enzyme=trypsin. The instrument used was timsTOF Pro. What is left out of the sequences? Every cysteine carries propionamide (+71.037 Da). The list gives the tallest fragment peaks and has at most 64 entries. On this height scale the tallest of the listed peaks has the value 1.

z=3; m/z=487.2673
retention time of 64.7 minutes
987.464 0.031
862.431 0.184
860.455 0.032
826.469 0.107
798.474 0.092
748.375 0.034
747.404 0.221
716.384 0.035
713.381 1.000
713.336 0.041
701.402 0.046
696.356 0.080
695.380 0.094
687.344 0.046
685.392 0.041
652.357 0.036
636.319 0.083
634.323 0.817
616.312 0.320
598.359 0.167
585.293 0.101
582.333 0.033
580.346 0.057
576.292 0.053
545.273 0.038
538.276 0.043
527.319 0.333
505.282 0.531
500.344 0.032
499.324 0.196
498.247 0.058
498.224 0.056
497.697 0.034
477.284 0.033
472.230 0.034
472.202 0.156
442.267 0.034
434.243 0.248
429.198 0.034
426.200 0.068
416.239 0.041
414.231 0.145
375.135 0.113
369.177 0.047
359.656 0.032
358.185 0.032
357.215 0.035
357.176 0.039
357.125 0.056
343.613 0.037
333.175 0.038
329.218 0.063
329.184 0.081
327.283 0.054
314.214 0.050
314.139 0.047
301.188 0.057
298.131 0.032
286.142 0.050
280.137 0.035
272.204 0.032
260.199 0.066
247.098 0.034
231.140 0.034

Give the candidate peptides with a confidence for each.
- KLN[Deamidated]GLADLEACIK - 95%

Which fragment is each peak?
260.20 = y(2) | 286.14 = LN[Deamidated]G internal | 329.22 = a(3) | 357.13 = EAC-H2O internal | 357.18 = N[Deamidated]GLA internal | 357.22 = b(3) | 375.14 = EAC internal | 414.23 = b(4) | 429.20 = ADLE internal | 434.24 = y(3) | 499.32 = a(5) | 505.28 = y(4) | 527.32 = b(5) | 580.35 = b(6)-H2O | 598.36 = b(6) | 616.31 = y(5)-H2O | 634.32 = y(5) | 685.39 = a(7) | 695.38 = b(7)-H2O | 696.36 = b(7)-NH3 | 713.38 = b(7) | 747.40 = y(6) | 798.47 = a(8) | 826.47 = b(8) | 862.43 = y(7)

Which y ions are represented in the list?
y2, y3, y4, y5, y6 and y7.

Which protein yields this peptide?
Prolyl endopeptidase-like (PREPL, Q4J6C6), residues 528 to 540.